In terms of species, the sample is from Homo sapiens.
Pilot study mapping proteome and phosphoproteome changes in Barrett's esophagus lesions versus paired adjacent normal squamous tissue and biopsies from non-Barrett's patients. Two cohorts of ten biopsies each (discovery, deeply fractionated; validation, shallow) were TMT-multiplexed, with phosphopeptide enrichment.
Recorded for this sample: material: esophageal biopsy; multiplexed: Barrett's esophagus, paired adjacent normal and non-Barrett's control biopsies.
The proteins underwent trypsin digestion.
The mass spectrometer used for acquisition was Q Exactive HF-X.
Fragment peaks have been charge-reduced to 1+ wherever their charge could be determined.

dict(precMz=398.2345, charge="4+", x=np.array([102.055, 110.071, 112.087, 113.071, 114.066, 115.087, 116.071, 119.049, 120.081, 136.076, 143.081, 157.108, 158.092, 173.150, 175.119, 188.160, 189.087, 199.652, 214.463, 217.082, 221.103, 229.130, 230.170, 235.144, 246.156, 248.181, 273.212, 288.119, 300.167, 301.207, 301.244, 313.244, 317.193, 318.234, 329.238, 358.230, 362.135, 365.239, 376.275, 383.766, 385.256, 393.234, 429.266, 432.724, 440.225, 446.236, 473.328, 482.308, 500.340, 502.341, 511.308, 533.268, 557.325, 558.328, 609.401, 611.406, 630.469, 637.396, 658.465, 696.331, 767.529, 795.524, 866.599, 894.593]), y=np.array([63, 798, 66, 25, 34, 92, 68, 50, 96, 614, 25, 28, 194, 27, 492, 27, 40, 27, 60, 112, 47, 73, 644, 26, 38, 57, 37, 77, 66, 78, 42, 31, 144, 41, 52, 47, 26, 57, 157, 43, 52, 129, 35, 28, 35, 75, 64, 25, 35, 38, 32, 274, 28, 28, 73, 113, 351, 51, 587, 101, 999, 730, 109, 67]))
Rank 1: [TMT6plex]-AK[TMT6plex]HVYSEAAR - 0.99
Modified residues: a TMT 6/10/11-plex tag on the N-terminus and a TMT 6/10/11-plex tag on K2; Monoisotopic mass: 1588.9091 Da; Bond coverage: 9 of 9; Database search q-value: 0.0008; Protein: N-acetylgalactosamine kinase (GALK2, Q01415); Residues: 332-341; Neutral mass: 1588.909 Da; Stretches of unproven order: none
Assignments: {"y1": 175.119, "y2": 246.156, "y3": 317.193, "y4": 446.236, "y5": 533.268, "y6": 696.331, "b1": 301.207, "b2": 658.465, "b3": 795.524, "b4": 894.593, "y1-H2O": 157.108, "y1-NH3": 158.092, "y2-NH3": 229.130, "y3-NH3": 300.167, "a1": 273.212, "a2": 630.469, "a3": 767.529, "a4": 866.599, "int(AA-CO)": 115.087, "int(AA)": 143.081, "int(SE-CO)": 189.087, "int(SE)": 217.082, "int(SEA)": 288.119, "E immonium": 102.055, "H immonium": 110.071, "R-NH3 immonium": 112.087, "Y immonium": 136.076, "cleaved tag": 230.170}